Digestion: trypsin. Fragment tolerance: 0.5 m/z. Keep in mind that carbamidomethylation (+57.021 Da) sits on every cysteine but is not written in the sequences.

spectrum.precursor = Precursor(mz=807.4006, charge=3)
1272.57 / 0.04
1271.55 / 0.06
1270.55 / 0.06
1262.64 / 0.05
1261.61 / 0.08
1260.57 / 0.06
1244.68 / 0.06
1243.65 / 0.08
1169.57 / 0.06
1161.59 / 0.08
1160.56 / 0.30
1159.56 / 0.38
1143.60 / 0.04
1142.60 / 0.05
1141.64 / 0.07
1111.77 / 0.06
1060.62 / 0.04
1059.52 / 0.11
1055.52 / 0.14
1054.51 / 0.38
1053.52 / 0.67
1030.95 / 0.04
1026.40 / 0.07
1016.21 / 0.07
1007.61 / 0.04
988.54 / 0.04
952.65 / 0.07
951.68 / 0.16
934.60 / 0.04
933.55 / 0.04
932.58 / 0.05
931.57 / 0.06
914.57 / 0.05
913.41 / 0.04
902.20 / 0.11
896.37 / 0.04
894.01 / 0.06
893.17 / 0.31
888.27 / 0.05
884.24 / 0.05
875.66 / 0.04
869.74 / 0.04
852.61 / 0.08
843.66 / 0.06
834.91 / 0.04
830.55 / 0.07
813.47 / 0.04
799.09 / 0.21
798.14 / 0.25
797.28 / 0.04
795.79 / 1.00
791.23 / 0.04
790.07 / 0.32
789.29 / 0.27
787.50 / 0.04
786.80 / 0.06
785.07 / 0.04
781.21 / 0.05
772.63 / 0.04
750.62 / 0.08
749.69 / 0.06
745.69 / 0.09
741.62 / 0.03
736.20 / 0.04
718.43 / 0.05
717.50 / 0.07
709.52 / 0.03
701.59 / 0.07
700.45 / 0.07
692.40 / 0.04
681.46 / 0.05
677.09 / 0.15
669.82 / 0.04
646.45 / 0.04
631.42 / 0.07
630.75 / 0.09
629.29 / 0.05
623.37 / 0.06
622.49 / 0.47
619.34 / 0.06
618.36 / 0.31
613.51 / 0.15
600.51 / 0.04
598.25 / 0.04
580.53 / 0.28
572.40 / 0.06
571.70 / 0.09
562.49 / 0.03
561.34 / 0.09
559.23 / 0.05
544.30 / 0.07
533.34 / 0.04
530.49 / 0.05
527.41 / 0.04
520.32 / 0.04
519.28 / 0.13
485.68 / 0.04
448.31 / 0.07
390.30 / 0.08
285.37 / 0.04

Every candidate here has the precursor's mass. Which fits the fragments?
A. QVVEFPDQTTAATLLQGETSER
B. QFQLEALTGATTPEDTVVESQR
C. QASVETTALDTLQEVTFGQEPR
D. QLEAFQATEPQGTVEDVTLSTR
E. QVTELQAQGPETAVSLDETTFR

Which one? B, QFQLEALTGATTPEDTVVESQR.

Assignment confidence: 0.99
Annotation: y3 390.30 | y4 519.28 | y5 618.36 | y10 1159.56 | y11 1260.57 | y11(2+) 630.75 | y12(2+) 681.46 | y14(2+) 745.69 | y15(2+) 795.79 | b8 931.57 | b9 988.54 | b10 1059.52 | b12 1261.61 | b17(2+) 902.20 | b18(2+) 951.68 | b5-NH3 629.29 | b7-NH3 813.47 | b12-H2O(2+) 622.49 | b17-H2O(2+) 893.17 | y10(2+) or b11(2+) 580.53 | y16(2+) or b16(2+) 852.61 | y4 13C 520.32 | y5 13C 619.34 | b8 13C 932.58 | b10 13C 1060.62 | b12 13C 1262.64